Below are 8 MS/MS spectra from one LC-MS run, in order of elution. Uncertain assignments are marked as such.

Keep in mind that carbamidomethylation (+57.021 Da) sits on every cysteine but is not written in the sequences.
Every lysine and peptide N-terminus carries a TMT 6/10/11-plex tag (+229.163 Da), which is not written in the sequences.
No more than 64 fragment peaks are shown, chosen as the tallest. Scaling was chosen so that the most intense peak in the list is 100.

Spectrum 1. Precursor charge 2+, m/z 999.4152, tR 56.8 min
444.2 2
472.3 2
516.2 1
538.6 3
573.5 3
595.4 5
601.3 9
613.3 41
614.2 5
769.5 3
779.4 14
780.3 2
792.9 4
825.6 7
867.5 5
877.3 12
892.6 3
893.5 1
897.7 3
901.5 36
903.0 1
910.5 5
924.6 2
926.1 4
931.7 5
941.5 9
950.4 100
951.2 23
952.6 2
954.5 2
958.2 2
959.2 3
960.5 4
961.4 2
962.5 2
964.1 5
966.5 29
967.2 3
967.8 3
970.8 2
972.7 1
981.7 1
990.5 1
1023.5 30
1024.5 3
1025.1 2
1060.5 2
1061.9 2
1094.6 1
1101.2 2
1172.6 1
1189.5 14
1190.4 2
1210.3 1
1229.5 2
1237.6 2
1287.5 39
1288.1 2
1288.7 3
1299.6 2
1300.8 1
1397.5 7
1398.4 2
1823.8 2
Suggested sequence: GGQEPAGAGS[+79.9663]PS[+79.9663]PPEDR (confidence 99%)
Matched intensity: 58%
Backbone bonds with an ion: 9 of 16
Source protein: Protocadherin 1 (Pcdh1, F7BJK1)
Fragment ions:
444.2 2 a(3)
472.3 2 b(3)
516.2 1 y(4)
538.6 3 ?
573.5 3 ?
595.4 5 y(5)-H2O
601.3 9 b(4)
613.3 41 y(5)
614.2 5 y(5) iso1
769.5 3 b(6)
779.4 14 y(7)-H3PO4
780.3 2 y(6)
792.9 4 ?
825.6 7 ?
867.5 5 ?
877.3 12 y(7)
892.6 3 ?
893.5 1 ?
897.7 3 ?
901.5 36 ?
903.0 1 ?
910.5 5 ?
924.6 2 ?
926.1 4 ?
931.7 5 ?
941.5 9 ?
950.4 100 precursor-H3PO4^2+
951.2 23 ?
952.6 2 ?
954.5 2 b(9)
958.2 2 ?
959.2 3 ?
960.5 4 ?
961.4 2 ?
962.5 2 ?
964.1 5 ?
966.5 29 ?
967.2 3 ?
967.8 3 ?
970.8 2 ?
972.7 1 ?
981.7 1 ?
990.5 1 ?
1023.5 30 b(10)-H3PO4
1024.5 3 b(10)-H3PO4 iso1
1025.1 2 ?
1060.5 2 ?
1061.9 2 ?
1094.6 1 ?
1101.2 2 ?
1172.6 1 ?
1189.5 14 ?
1190.4 2 ?
1210.3 1 ?
1229.5 2 y(11)
1237.6 2 ?
1287.5 39 b(12)-H3PO4
1288.1 2 ?
1288.7 3 ?
1299.6 2 y(13)-H3PO4
1300.8 1 y(13)-H3PO4 iso1
1397.5 7 y(13)
1398.4 2 y(13) iso1
1823.8 2 b(16)

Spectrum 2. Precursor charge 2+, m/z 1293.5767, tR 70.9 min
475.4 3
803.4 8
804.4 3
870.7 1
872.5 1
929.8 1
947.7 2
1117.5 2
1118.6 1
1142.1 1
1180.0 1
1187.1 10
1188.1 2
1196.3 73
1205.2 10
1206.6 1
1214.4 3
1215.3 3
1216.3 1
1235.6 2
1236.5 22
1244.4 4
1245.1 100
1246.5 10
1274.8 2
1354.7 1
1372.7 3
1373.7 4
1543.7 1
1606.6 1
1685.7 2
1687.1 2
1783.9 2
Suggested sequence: NSQEDS[+79.9663]EDS[+79.9663]EEKDVK (confidence 90%)
Matched intensity: 10%
Backbone bonds with an ion: 4 of 14
Source protein: Nuclear ubiquitous casein and cyclin-dependent kinase substrate 1 (Nucks1, Q80XU3)
Fragment ions:
475.4 3 y(2)
803.4 8 b(5)
804.4 3 b(5) iso1
870.7 1 ?
872.5 1 b(6)-H3PO4
929.8 1 ?
947.7 2 y(4)
1117.5 2 ?
1118.6 1 ?
1142.1 1 ?
1180.0 1 ?
1187.1 10 ?
1188.1 2 ?
1196.3 73 ?
1205.2 10 ?
1206.6 1 ?
1214.4 3 b(8)
1215.3 3 b(8) iso1
1216.3 1 ?
1235.6 2 ?
1236.5 22 ?
1244.4 4 ?
1245.1 100 ?
1246.5 10 ?
1274.8 2 y(7)-H3PO4
1354.7 1 y(7)-H2O
1372.7 3 y(7)
1373.7 4 ?
1543.7 1 ?
1606.6 1 ?
1685.7 2 ?
1687.1 2 ?
1783.9 2 ?

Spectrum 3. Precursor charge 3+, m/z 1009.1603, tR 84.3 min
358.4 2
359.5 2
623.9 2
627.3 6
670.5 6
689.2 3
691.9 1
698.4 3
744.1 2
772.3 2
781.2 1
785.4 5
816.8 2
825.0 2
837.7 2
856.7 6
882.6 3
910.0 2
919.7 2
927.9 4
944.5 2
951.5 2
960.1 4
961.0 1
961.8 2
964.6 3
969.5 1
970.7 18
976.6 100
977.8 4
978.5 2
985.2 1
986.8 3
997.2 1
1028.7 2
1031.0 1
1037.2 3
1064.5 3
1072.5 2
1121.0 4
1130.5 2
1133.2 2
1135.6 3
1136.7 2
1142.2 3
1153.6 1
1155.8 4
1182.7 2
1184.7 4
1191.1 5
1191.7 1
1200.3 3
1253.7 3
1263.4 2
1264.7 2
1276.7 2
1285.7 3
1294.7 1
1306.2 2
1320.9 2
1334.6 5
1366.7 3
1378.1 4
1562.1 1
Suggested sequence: QPSQPTTS[+79.9663]QSLGQLQAHAASAPGSNPR (confidence 45%); or QPSQPTTSQS[+79.9663]LGQLQAHAASAPGSNPR (confidence 40%); or QPSQPT[+79.9663]TSQSLGQLQAHAASAPGSNPR (confidence 5%); or QPSQPTT[+79.9663]SQSLGQLQAHAASAPGSNPR (confidence 5%)
The doubt is over which residue is modified.
Fragment ions (best match):
358.4 2 b(1)
359.5 2 ?
623.9 2 ?
627.3 6 y(6)
670.5 6 b(4)
689.2 3 y(14)^2+
691.9 1 ?
698.4 3 y(7)
744.1 2 ?
772.3 2 ?
781.2 1 ?
785.4 5 y(8)
816.8 2 ?
825.0 2 ?
837.7 2 ?
856.7 6 y(9)
882.6 3 ?
910.0 2 ?
919.7 2 ?
927.9 4 ?
944.5 2 ?
951.5 2 ?
960.1 4 ?
961.0 1 ?
961.8 2 ?
964.6 3 ?
969.5 1 ?
970.7 18 ?
976.6 100 precursor-H3PO4^3+
977.8 4 ?
978.5 2 ?
985.2 1 ?
986.8 3 ?
997.2 1 ?
1028.7 2 ?
1031.0 1 ?
1037.2 3 ?
1064.5 3 y(11)
1072.5 2 b(19)-H3PO4^2+
1121.0 4 ?
1130.5 2 ?
1133.2 2 ?
1135.6 3 y(12)
1136.7 2 ?
1142.2 3 ?
1153.6 1 ?
1155.8 4 b(20)-H2O^2+
1182.7 2 ?
1184.7 4 ?
1191.1 5 b(21)-H2O^2+
1191.7 1 ?
1200.3 3 ?
1253.7 3 b(10)-H3PO4
1263.4 2 ?
1264.7 2 ?
1276.7 2 ?
1285.7 3 y(26)-H3PO4^2+
1294.7 1 ?
1306.2 2 ?
1320.9 2 b(24)^2+
1334.6 5 ?
1366.7 3 b(11)-H3PO4
1378.1 4 ?
1562.1 1 ?

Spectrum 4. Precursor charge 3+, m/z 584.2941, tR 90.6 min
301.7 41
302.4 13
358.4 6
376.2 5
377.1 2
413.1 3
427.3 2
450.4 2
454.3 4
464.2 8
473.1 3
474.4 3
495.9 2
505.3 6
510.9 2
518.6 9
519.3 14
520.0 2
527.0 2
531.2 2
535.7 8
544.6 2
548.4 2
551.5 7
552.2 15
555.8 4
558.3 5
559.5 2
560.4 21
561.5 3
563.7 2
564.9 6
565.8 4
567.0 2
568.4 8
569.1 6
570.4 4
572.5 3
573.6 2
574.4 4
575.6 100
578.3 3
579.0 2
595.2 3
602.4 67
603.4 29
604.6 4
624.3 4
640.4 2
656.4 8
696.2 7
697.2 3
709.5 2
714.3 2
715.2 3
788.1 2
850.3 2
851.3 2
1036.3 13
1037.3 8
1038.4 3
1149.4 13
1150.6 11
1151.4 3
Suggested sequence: S[+79.9663]PSDPGGELPEK (confidence 65%); or SPS[+79.9663]DPGGELPEK (confidence 35%)
The doubt is over which residue is modified.
Source protein: Calmodulin-regulated spectrin-associated protein 1 (Camsap1, A2AHC3)
Fragment ions (best match):
301.7 41 y(3)^2+
302.4 13 ?
358.4 6 ?
376.2 5 y(1)
377.1 2 y(1) iso1
413.1 3 ?
427.3 2 ?
450.4 2 ?
454.3 4 b(7)^2+
464.2 8 ?
473.1 3 ?
474.4 3 ?
495.9 2 ?
505.3 6 y(2)
510.9 2 ?
518.6 9 b(8)^2+
519.3 14 ?
520.0 2 ?
527.0 2 ?
531.2 2 ?
535.7 8 ?
544.6 2 ?
548.4 2 ?
551.5 7 ?
552.2 15 ?
555.8 4 ?
558.3 5 ?
559.5 2 ?
560.4 21 ?
561.5 3 ?
563.7 2 ?
564.9 6 ?
565.8 4 ?
567.0 2 ?
568.4 8 ?
569.1 6 ?
570.4 4 ?
572.5 3 ?
573.6 2 ?
574.4 4 ?
575.6 100 b(9)^2+
578.3 3 ?
579.0 2 ?
595.2 3 ?
602.4 67 y(3)
603.4 29 y(3) iso1
604.6 4 ?
624.3 4 ?
640.4 2 ?
656.4 8 ?
696.2 7 b(4)
697.2 3 b(4) iso1
709.5 2 ?
714.3 2 ?
715.2 3 ?
788.1 2 ?
850.3 2 b(6)
851.3 2 ?
1036.3 13 b(8)
1037.3 8 b(8) iso1
1038.4 3 ?
1149.4 13 b(9)
1150.6 11 b(9) iso1
1151.4 3 ?

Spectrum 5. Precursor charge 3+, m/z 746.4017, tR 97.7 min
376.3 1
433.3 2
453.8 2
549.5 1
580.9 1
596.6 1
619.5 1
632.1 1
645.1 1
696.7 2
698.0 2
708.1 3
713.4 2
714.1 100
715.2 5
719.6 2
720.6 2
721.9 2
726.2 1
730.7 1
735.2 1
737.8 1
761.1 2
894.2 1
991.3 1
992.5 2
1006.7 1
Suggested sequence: HLS[+79.9663]KGVEAEEWGK (confidence 90%)
Matched intensity: 72%
Backbone bonds with an ion: 0 of 12
Fragment ions:
376.3 1 ?
433.3 2 ?
453.8 2 ?
549.5 1 ?
580.9 1 ?
596.6 1 ?
619.5 1 ?
632.1 1 ?
645.1 1 ?
696.7 2 b(9)-H3PO4^2+
698.0 2 ?
708.1 3 ?
713.4 2 ?
714.1 100 precursor-H3PO4^3+
715.2 5 ?
719.6 2 ?
720.6 2 ?
721.9 2 ?
726.2 1 ?
730.7 1 ?
735.2 1 ?
737.8 1 ?
761.1 2 ?
894.2 1 ?
991.3 1 ?
992.5 2 ?
1006.7 1 ?

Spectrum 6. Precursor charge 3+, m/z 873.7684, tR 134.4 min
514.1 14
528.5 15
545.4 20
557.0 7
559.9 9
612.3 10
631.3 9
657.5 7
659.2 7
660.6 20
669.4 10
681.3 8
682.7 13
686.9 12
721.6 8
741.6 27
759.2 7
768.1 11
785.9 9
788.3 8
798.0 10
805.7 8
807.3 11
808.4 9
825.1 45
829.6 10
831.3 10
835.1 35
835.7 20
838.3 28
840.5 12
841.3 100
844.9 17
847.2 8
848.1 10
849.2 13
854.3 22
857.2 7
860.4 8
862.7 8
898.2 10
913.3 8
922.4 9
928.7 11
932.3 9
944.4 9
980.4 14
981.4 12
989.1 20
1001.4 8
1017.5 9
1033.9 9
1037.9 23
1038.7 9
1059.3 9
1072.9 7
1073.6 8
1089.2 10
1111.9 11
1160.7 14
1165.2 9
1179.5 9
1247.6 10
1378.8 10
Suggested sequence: KGSMIS[+79.9663]VMSSEGNIDSPVSR (confidence 65%); or KGS[+79.9663]MISVMSSEGNIDSPVSR (confidence 20%)
The doubt is over which residue is modified.
Source protein: Neurofibromin (Nf1, Q04690)
Fragment ions (best match):
514.1 14 ?
528.5 15 y(5)-NH3 or y(10)-H2O^2+
545.4 20 y(5)
557.0 7 ?
559.9 9 ?
612.3 10 ?
631.3 9 ?
657.5 7 ?
659.2 7 ?
660.6 20 y(6)
669.4 10 ?
681.3 8 ?
682.7 13 ?
686.9 12 b(8)^2+
721.6 8 ?
741.6 27 ?
759.2 7 ?
768.1 11 ?
785.9 9 ?
788.3 8 ?
798.0 10 ?
805.7 8 ?
807.3 11 ?
808.4 9 ?
825.1 45 ?
829.6 10 b(11)-H2O^2+
831.3 10 ?
835.1 35 ?
835.7 20 ?
838.3 28 ?
840.5 12 ?
841.3 100 precursor-H3PO4^3+
844.9 17 ?
847.2 8 ?
848.1 10 ?
849.2 13 ?
854.3 22 ?
857.2 7 ?
860.4 8 ?
862.7 8 b(4)
898.2 10 ?
913.3 8 ?
922.4 9 ?
928.7 11 ?
932.3 9 ?
944.4 9 y(9)
980.4 14 ?
981.4 12 ?
989.1 20 ?
1001.4 8 ?
1017.5 9 ?
1033.9 9 ?
1037.9 23 ?
1038.7 9 ?
1059.3 9 ?
1072.9 7 b(16)-H2O^2+
1073.6 8 y(10)
1089.2 10 ?
1111.9 11 ?
1160.7 14 y(11)
1165.2 9 ?
1179.5 9 ?
1247.6 10 y(12)
1378.8 10 y(13)

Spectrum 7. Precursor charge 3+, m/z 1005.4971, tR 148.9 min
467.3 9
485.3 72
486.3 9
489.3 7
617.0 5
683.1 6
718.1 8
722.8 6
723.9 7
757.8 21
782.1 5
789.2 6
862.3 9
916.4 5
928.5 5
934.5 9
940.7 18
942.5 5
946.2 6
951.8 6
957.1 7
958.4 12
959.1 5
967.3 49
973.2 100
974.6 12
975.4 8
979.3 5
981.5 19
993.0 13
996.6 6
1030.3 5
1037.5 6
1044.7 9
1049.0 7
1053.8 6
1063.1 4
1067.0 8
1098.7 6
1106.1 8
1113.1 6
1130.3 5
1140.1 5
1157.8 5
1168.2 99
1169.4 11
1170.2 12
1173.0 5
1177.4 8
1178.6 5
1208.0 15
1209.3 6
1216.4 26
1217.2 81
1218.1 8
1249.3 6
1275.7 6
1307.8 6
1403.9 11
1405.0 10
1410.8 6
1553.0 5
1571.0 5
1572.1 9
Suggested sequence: ATT[+79.9663]PPNQGRPDS[+79.9663]PVYANLQELK (confidence 55%); or AT[+79.9663]TPPNQGRPDS[+79.9663]PVYANLQELK (confidence 30%)
The doubt is over which residue is modified.
Source protein: Rho GTPase-activating protein 12 (Arhgap12, Q8C0D4)
Fragment ions (best match):
467.3 9 ?
485.3 72 b(3)-H3PO4
486.3 9 b(3)-H3PO4 iso1
489.3 7 y(2)
617.0 5 ?
683.1 6 ?
718.1 8 ?
722.8 6 b(11)^2+
723.9 7 ?
757.8 21 b(12)-H3PO4^2+
782.1 5 ?
789.2 6 ?
862.3 9 ?
916.4 5 ?
928.5 5 ?
934.5 9 ?
940.7 18 ?
942.5 5 ?
946.2 6 ?
951.8 6 ?
957.1 7 ?
958.4 12 ?
959.1 5 ?
967.3 49 ?
973.2 100 precursor-H3PO4^3+
974.6 12 ?
975.4 8 ?
979.3 5 ?
981.5 19 ?
993.0 13 ?
996.6 6 ?
1030.3 5 ?
1037.5 6 ?
1044.7 9 y(7)
1049.0 7 ?
1053.8 6 ?
1063.1 4 ?
1067.0 8 ?
1098.7 6 ?
1106.1 8 ?
1113.1 6 ?
1130.3 5 ?
1140.1 5 ?
1157.8 5 ?
1168.2 99 y(18)^2+
1169.4 11 ?
1170.2 12 ?
1173.0 5 ?
1177.4 8 ?
1178.6 5 ?
1208.0 15 y(8) or y(19)-H2O^2+
1209.3 6 ?
1216.4 26 y(19)^2+
1217.2 81 ?
1218.1 8 ?
1249.3 6 ?
1275.7 6 ?
1307.8 6 ?
1403.9 11 y(10)
1405.0 10 y(10) iso1
1410.8 6 ?
1553.0 5 ?
1571.0 5 y(11)
1572.1 9 ?

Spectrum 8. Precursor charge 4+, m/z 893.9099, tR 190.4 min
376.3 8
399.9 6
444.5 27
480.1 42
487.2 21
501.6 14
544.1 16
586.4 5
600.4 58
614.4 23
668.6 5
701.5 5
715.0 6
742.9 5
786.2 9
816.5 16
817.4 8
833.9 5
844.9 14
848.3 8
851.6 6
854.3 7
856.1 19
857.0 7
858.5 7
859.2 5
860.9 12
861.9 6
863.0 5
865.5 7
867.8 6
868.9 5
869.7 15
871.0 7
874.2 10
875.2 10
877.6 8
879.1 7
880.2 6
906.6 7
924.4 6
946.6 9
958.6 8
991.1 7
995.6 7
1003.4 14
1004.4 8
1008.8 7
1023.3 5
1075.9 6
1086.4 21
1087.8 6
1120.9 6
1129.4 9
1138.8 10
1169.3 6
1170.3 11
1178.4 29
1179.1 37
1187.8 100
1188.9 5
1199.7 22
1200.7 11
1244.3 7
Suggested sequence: TVAISDAAQLPQDYCTT[+79.9663]PGGTLFSTT[+79.9663]PGGTR (confidence 55%); or TVAISDAAQLPQDYCT[+79.9663]TPGGTLFSTT[+79.9663]PGGTR (confidence 10%); or TVAISDAAQLPQDY[+79.9663]CTTPGGTLFSTT[+79.9663]PGGTR (confidence 5%)
The doubt is over which residue is modified.
Fragment ions (best match):
376.3 8 ?
399.9 6 ?
444.5 27 ?
480.1 42 b(8)^2+
487.2 21 y(5)
501.6 14 ?
544.1 16 ?
586.4 5 ?
600.4 58 b(10)^2+
614.4 23 b(4)
668.6 5 ?
701.5 5 b(5)
715.0 6 y(14)^2+
742.9 5 ?
786.2 9 ?
816.5 16 b(6)
817.4 8 b(6) iso1
833.9 5 ?
844.9 14 ?
848.3 8 ?
851.6 6 ?
854.3 7 ?
856.1 19 y(16)^2+
857.0 7 ?
858.5 7 ?
859.2 5 ?
860.9 12 ?
861.9 6 ?
863.0 5 ?
865.5 7 ?
867.8 6 ?
868.9 5 ?
869.7 15 precursor-H3PO4^4+
871.0 7 ?
874.2 10 ?
875.2 10 ?
877.6 8 ?
879.1 7 ?
880.2 6 ?
906.6 7 ?
924.4 6 ?
946.6 9 ?
958.6 8 b(8)
991.1 7 ?
995.6 7 ?
1003.4 14 y(9)
1004.4 8 y(9) iso1
1008.8 7 ?
1023.3 5 ?
1075.9 6 ?
1086.4 21 ?
1087.8 6 ?
1120.9 6 ?
1129.4 9 ?
1138.8 10 y(21)-H3PO4^2+ or y(20)^2+
1169.3 6 ?
1170.3 11 ?
1178.4 29 b(20)^2+ or y(21)-H2O^2+
1179.1 37 ?
1187.8 100 y(21)^2+
1188.9 5 ?
1199.7 22 b(10)
1200.7 11 b(10) iso1
1244.3 7 ?

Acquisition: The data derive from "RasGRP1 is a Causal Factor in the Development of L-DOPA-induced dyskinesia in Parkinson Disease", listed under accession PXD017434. Taxonomy: Mus musculus. Sample conditions: material: striatum; treatment: L-DOPA; extract: phosphopeptide enrichment (Fe-NTA). The protein sample was treated with trypsin for digestion. Mass spectrometer Orbitrap Fusion, fragmentation CID. Fragment masses are of low resolution, good to about 0.5 m/z.